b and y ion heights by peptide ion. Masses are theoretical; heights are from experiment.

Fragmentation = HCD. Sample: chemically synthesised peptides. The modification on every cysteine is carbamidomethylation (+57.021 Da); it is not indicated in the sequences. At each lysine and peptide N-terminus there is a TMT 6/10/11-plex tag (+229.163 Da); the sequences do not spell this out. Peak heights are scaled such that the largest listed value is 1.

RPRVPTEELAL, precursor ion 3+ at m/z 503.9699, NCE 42
132.102=0.32 = y1; 203.139=0.13 = y2; 320.216=0.03 = b3++; 369.750=0.02 = b4++; 386.271=0.06 = b1; 468.801=0.03 = b6++; 533.322=0.40 = b7++; 597.843=1.00 = b8++; 654.385=0.13 = b9++; 689.904=0.03 = b10++

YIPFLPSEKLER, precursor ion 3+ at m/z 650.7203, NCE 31
175.119=0.35 = y1; 304.162=0.02 = y2; 387.755=0.20 = y4++; 393.234=0.31 = b1; 417.246=0.02 = y3; 452.277=0.02 = y5++; 506.318=0.59 = b2; 544.319=0.35 = y7++; 600.861=0.09 = y8++; 603.370=0.02 = b3;
674.395=0.04 = y9++; 722.922=1.00 = y10++; 750.439=0.41 = b4; 767.458=0.05 = b9++; 774.503=0.02 = y4; 779.464=0.26 = y11++; 824.000=0.06 = b10++; 863.523=0.26 = b5; 888.521=0.45 = b11++; 903.546=0.02 = y5;
990.578=0.03 = y6; 1087.631=0.37 = y7; 1176.650=0.04 = b8; 1200.715=0.04 = y8; 1347.783=0.01 = y9; 1444.836=0.10 = y10

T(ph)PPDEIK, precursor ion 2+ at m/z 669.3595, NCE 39
376.276=0.65 = y1; 411.184=0.74 = b1; 415.745=0.06 = y5++; 464.271=0.32 = y6++; 489.360=0.27 = y2; 618.402=0.45 = y3; 720.317=0.02 = b4; 733.429=0.15 = y4; 830.482=0.67 = y5; 927.535=1.00 = y6

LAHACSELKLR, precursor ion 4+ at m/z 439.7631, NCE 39
175.119=0.18 = y1; 276.179=0.43 = b3++; 288.203=0.03 = y2; 311.697=0.07 = b4++; 323.234=0.02 = y3++; 343.254=0.30 = b1; 379.776=0.10 = y4++; 391.713=0.05 = b5++; 414.291=1.00 = b2; 435.229=0.02 = b6++;
444.297=0.05 = y5++; 448.254=0.05 = y9+++; 471.933=0.01 = y10+++; 487.813=0.24 = y6++; 490.283=0.04 = b9+++; 499.750=0.04 = b7++; 551.350=0.12 = b3; 567.829=0.37 = y7++; 603.347=0.42 = y8++; 622.387=0.03 = b4;
671.877=0.02 = y9++; 707.395=0.02 = y10++

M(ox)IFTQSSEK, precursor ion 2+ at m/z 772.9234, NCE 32
376.276=0.85 = y1; 377.206=0.72 = b1; 490.290=0.33 = b2; 505.318=0.27 = y2; 592.350=0.42 = y3; 637.358=0.20 = b3; 679.382=0.72 = y4; 738.406=0.12 = b4; 807.441=0.54 = y5; 866.464=0.15 = b5;
908.489=0.82 = y6; 953.496=0.09 = b6; 1040.528=0.05 = b7; 1055.557=1.00 = y7; 1168.641=0.64 = y8

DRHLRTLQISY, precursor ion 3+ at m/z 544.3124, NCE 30
182.081=0.98 = y1; 251.153=0.35 = b2++; 269.113=1.00 = y2; 319.682=0.05 = b3++; 345.197=0.25 = b1; 376.224=0.02 = b4++; 382.197=0.02 = y3; 454.275=0.13 = b5++; 501.298=0.07 = b2; 504.799=0.04 = b6++;
561.341=0.16 = b7++; 565.819=0.05 = y9++; 625.370=0.87 = b8++; 643.870=0.16 = y10++; 681.912=0.36 = b9++; 725.428=0.27 = b10++; 993.573=0.02 = y8; 1130.632=0.05 = y9

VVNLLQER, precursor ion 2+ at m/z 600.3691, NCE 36
175.119=0.79 = y1; 304.162=0.07 = y2; 329.239=0.53 = b1; 428.307=0.25 = b2; 432.220=0.07 = y3; 542.350=0.66 = b3; 545.304=0.10 = y4; 655.434=1.00 = b4; 658.388=0.11 = y5; 768.518=0.57 = b5;
772.431=0.27 = y6; 871.500=0.67 = y7; 896.577=0.25 = b6; 1025.619=0.21 = b7

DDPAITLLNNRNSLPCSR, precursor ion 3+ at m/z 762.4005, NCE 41
175.119=0.28 = y1; 262.151=0.08 = y2; 345.197=0.28 = b1; 422.182=0.03 = y3; 460.224=1.00 = b2; 519.234=0.31 = y4; 557.277=0.09 = b3; 628.314=0.48 = b4; 632.318=0.07 = y5; 719.350=0.09 = y6;
722.378=0.05 = y12++; 741.398=0.23 = b5; 827.442=0.07 = b13++; 833.393=0.13 = y7; 842.446=0.17 = b6; 883.984=0.04 = b14++; 913.489=0.49 = y16++; 955.530=0.07 = b7; 971.002=0.03 = y17++

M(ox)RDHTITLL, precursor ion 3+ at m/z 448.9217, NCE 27
132.102=0.32 = y1; 245.186=0.10 = y2; 393.200=0.02 = b4++; 443.724=0.10 = b5++; 500.266=0.23 = b6++; 550.790=1.00 = b7++; 607.332=0.52 = b8++; 648.334=0.01 = b3

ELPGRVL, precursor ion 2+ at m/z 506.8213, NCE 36
132.102=0.10 = y1; 231.170=0.15 = y2; 359.213=0.52 = b1; 387.271=0.02 = y3; 391.740=1.00 = b5++; 441.274=0.15 = b6++; 472.297=0.79 = b2; 541.346=0.35 = y5; 569.350=0.02 = b3; 626.371=0.15 = b4;
654.430=0.34 = y6